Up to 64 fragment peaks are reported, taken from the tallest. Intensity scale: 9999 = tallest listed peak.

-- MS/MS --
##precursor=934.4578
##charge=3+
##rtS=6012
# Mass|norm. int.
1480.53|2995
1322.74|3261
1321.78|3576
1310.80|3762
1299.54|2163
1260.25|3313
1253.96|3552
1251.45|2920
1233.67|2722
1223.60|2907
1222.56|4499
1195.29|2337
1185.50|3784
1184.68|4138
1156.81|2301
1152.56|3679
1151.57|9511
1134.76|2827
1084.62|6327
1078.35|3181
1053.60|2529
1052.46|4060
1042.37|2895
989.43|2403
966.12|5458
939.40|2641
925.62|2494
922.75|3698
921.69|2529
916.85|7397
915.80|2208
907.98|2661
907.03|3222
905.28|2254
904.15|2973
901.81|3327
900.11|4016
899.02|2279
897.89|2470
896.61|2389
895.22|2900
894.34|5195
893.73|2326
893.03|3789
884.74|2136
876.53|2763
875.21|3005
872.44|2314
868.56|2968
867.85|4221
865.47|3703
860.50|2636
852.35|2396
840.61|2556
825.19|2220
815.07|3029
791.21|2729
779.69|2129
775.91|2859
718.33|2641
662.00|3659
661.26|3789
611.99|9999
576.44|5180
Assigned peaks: 894.34 = y7, 1251.45 = y10 +PFI, 1480.53 = y12 +ND, 939.40 = b9, 1052.46 = b10 +L, 1151.57 = b11 +V, 1222.56 = b12 +A, 611.99 = b12 2+, 1321.78 = b13 +V, 661.26 = b13 2+, 718.33 = b14 2+ +N, 775.91 = b15 2+ +D, 897.89 = b17 2+ +PF, 1260.25 = b23 2+, 1310.80 = b24 2+ +T, 989.43 = y8-H2O, 895.22 = y7 isotope, 1053.60 = b10 isotope, 1152.56 = b11 isotope, 1223.60 = b12 isotope, 1322.74 = b13 isotope
Best match: VALQSPDVELVAVNDPFITTDYMTY
Confidence in the match: 90%
Other contenders: nothing close
PTMs: none; Formula: C127H193N27O42S; Measured neutral mass: 2800.352 Da; Peptide ends: one end was not made by the enzyme

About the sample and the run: Digestion of the proteins employed trypsin. Frag. method: CID. Low-resolution MS/MS; allow 0.5 m/z on fragment masses.